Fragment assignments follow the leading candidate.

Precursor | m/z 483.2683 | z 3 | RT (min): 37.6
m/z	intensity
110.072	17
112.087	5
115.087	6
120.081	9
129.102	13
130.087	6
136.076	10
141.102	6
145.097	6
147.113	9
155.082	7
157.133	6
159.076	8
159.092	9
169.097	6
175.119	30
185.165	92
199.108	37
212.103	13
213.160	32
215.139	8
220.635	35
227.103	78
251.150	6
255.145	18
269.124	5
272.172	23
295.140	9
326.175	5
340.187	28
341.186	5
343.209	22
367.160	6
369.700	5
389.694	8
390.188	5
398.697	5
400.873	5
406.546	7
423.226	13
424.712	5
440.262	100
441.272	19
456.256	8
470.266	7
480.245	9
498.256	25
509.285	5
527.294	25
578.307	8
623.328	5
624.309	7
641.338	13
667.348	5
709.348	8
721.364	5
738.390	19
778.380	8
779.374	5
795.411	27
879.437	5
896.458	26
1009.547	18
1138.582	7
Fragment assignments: 175.119 -> y1 | 272.172 -> y2 | 343.209 -> y3 | 440.262 -> y4 | 220.635 -> y4^2 | 527.294 -> y5 | 641.338 -> y6 | 738.390 -> y7 | 369.700 -> y7^2 | 795.411 -> y8 | 896.458 -> y9 | 1009.547 -> y10 | 1138.582 -> y11 | 213.160 -> b2 | 255.145 -> y2-NH3 | 509.285 -> y5-H2O | 623.328 -> y6-H2O | 624.309 -> y6-NH3 | 721.364 -> y7-NH3 | 778.380 -> y8-NH3 | 389.694 -> y8-NH3^2 | 879.437 -> y9-NH3 | 185.165 -> a2 | 141.102 -> internal PA-CO | 155.082 -> internal GP | 159.076 -> internal TG | 169.097 -> internal PA | 199.108 -> internal PE-CO | 212.103 -> internal PN | 215.139 -> internal LT | 227.103 -> internal PE | 269.124 -> internal GPN | 340.187 -> internal PEL | 498.256 -> internal PELTG | 112.087 -> immonium R-NH3
Rank 1: IVPELTGPNSPAPR
How sure: 0.99
Modified residues: none
Formula: C64H106N18O20
Intensity explained: 77%
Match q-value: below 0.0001
Organism: Frankia alni
Order not fixed by the main ion series: I1-V2

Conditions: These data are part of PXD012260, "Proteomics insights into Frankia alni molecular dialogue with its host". The analysed material came from Frankia alni ACN14a. Digestion protease: trypsin. The data come from Q Exactive.